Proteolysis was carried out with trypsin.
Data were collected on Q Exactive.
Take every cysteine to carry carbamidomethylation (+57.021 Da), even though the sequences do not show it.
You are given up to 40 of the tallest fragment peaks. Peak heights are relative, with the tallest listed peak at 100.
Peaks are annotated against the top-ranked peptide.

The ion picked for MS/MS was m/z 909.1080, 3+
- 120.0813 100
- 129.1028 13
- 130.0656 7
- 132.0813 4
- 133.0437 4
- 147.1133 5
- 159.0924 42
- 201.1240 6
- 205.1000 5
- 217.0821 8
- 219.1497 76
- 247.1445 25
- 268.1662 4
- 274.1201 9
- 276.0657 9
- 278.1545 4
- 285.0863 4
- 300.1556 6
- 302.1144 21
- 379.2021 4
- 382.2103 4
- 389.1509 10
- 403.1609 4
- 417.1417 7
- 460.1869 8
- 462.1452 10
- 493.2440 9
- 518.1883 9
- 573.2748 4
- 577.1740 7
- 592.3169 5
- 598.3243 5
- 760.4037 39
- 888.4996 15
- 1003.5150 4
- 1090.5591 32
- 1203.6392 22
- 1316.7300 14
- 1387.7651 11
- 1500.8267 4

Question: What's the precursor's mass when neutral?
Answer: Multiplying (m/z − 1.00728) by 3 gives a neutral mass of 2724.302 Da.

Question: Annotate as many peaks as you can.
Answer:
mz,ion
147.1133,y1
278.1545,y2
379.2021,y3
493.2440,y4
592.3169,y5
760.4037,y7
888.4996,y8
1090.5591,y10
1203.6392,y11
1316.7300,y12
1387.7651,y13
247.1445,b2
129.1028,y1-H2O
219.1497,a2
201.1240,int. VT
217.0821,int. TD
268.1662,int. PAV
274.1201,int. DW-CO
276.0657,int. CD
300.1556,int. DLA
302.1144,int. DW
382.2103,int. PAVN
389.1509,int. CDL
403.1609,int. TDW
417.1417,int. DWD
460.1869,int. CDLA
462.1452,int. DWC
518.1883,int. TDWD
577.1740,int. DWCD
120.0813,F immonium
133.0437,C(cam) immonium
159.0924,W immonium

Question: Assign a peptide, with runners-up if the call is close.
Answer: FVTDWDWCDLALISDKPAVNTMK
Estimated probability: 99%

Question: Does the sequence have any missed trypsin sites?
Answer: There are none.